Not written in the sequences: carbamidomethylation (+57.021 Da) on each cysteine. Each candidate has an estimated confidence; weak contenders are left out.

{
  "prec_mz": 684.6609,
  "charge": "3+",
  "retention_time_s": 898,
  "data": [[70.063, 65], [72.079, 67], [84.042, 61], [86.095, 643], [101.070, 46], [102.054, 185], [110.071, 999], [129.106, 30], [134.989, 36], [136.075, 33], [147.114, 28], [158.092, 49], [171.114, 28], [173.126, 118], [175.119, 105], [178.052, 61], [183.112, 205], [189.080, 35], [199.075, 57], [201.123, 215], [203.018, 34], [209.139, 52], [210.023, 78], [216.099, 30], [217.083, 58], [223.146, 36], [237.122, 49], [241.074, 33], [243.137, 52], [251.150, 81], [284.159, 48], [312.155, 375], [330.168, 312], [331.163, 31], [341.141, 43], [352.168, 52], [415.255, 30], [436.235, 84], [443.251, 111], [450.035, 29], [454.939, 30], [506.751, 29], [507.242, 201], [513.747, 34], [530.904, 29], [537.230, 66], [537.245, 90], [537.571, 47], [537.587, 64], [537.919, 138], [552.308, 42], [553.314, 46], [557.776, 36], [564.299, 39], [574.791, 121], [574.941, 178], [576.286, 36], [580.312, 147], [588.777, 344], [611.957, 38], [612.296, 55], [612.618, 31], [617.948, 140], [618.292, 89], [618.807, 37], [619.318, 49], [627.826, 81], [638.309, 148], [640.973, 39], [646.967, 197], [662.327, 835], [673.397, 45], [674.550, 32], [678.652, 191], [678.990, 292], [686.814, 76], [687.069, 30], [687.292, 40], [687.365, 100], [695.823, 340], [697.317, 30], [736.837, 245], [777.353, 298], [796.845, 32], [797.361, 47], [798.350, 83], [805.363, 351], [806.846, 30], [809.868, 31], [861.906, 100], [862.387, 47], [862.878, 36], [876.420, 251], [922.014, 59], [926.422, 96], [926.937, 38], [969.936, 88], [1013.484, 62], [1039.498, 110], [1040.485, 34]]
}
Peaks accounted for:
175.12	y1 +R
1039.50	y8
588.78	y9 2+ +H
876.42	b8
1013.48	b9 +H
507.24	b9 2+
158.09	y1-NH3
809.87	y13-NH3 2+
678.65	precursor-H2O 3+
678.99	precursor-NH3 3+
72.08	imm V
86.10	imm L/I
102.05	imm E
110.07	imm H
136.08	imm Y
Shortlist: {"TTTLKSEDHCFYHGTVR": "doubtful"}
Measured neutral mass: 2050.961 Da

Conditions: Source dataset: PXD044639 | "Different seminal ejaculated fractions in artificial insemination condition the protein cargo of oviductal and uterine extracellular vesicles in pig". Sampled organism(s): Sus scrofa domesticus. Sample details: strain: Large White x Landrace crossbred sows; time: day 6 after onset of estrus or insemination; method: Agilent 6550 Q-TOF, reversed-phase C18, positive ESI, auto MS/MS. Digestion: trypsin. Ions fragmented via CID.